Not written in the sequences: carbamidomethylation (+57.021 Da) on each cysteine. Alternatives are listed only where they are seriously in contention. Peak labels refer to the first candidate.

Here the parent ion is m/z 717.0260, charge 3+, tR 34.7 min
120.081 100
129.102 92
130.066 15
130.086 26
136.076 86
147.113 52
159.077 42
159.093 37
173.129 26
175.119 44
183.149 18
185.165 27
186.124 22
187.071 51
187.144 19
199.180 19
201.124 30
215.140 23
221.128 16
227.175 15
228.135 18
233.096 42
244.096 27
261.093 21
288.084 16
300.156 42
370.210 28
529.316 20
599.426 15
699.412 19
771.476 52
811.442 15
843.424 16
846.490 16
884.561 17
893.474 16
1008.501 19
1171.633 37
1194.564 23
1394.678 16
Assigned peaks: y1 +K = 147.113, y8 = 893.474, y9 +N(+0.98) = 1008.501, y11 +DA = 1194.564, y13 +TV = 1394.678, b2 +DA = 187.071, b3 +L = 300.156, y1-H2O = 129.102, y1-NH3 = 130.086, a2 = 159.077, F immonium = 120.081
Possible peptides:
#1 DALLENVTVDAN(+0.98)GKIDFADK (fairly high)
Matched intensity: 39%
Observed mass: 2148.056 Da
Residues whose order the peaks leave open: D1-A2, L4-V7, T8-V9, D10-A11, G13-D19

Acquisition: Digest: trypsin. Measured on Q Exactive HF (HCD).